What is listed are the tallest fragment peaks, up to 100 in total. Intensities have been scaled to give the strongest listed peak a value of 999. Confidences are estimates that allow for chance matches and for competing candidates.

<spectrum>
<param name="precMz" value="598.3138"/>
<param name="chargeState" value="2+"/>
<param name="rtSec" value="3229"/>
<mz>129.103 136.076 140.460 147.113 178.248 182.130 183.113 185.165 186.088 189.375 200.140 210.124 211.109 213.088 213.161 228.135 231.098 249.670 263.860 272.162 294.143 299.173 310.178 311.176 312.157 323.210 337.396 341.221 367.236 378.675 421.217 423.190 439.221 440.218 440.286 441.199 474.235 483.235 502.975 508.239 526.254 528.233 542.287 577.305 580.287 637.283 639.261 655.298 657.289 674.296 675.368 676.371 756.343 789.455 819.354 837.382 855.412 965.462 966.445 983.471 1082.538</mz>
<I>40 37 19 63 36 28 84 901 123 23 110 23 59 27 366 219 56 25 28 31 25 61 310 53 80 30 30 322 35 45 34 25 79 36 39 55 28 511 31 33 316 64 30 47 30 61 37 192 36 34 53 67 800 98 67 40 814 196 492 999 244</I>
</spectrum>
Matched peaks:
| m/z | ion |
|---|---|
| 147.113 | y1 +K |
| 310.178 | y2 +Y |
| 439.221 | y3 +E |
| 526.254 | y4 +S |
| 655.298 | y5 +E |
| 756.343 | y6 +T |
| 378.675 | y6^2+ |
| 855.412 | y7 +V |
| 983.471 | y8 +Q |
| 1082.538 | y9 +V |
| 213.161 | b2 +IV |
| 341.221 | b3 +Q |
| 440.286 | b4 +V |
| 129.103 | y1-H2O |
| 508.239 | y4-H2O |
| 637.283 | y5-H2O |
| 965.462 | y8-H2O |
| 966.445 | y8-NH3 |
| 483.235 | y8-H2O^2+ |
| 323.210 | b3-H2O |
| 185.165 | a2 |
| 200.140 | int. VQ-CO |
| 213.088 | int. TE-H2O |
| 228.135 | int. VQ |
| 231.098 | int. TE |
| 136.076 | immonium Y |
Top candidate: IVQVTESEYK
Assignment confidence: confident
Mods: none
Chemical formula: C53H86N12O19
Calculated mass: 1194.6132 Da
Intensity explained: 82%
Backbone bonds with an ion: 9 of 9
Protein's organism: Caenorhabditis elegans

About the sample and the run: The sample comes from Caenorhabditis elegans. Recorded for this sample: material: whole body; genotype: wild type; treatment: Escherichia coli OP50 (control); time: 12 h post L4 (young adult); medium: peptone-free medium plates. The proteins underwent trypsin digestion. Instrument: Orbitrap Fusion Lumos (fragmentation by HCD).